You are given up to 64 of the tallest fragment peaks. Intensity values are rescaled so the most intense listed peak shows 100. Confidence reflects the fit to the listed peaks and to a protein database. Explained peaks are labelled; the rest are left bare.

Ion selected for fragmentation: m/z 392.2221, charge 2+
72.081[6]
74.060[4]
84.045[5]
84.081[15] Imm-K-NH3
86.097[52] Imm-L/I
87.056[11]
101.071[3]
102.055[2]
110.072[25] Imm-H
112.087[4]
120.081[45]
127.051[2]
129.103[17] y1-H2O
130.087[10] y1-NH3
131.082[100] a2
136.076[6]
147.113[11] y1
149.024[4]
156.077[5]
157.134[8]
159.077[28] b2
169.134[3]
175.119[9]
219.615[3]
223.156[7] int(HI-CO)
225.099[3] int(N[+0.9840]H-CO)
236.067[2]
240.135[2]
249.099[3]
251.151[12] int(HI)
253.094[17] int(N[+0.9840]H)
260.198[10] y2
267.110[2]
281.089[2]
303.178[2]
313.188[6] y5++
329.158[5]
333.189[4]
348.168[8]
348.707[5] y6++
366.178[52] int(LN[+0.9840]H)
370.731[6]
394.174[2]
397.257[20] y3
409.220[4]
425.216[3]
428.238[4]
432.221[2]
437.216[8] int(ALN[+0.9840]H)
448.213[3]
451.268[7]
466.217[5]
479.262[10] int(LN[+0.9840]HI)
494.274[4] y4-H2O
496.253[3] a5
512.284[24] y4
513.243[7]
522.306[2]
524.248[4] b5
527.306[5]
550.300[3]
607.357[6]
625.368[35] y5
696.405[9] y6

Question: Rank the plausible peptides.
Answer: SALN[+0.9840]HIK, secure

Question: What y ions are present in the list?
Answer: y1, y2, y3, y4, y5 and y6.

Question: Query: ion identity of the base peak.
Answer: The ion a2 accounts for m/z 131.082: the first 2 residues (SA), charge 1+, minus CO.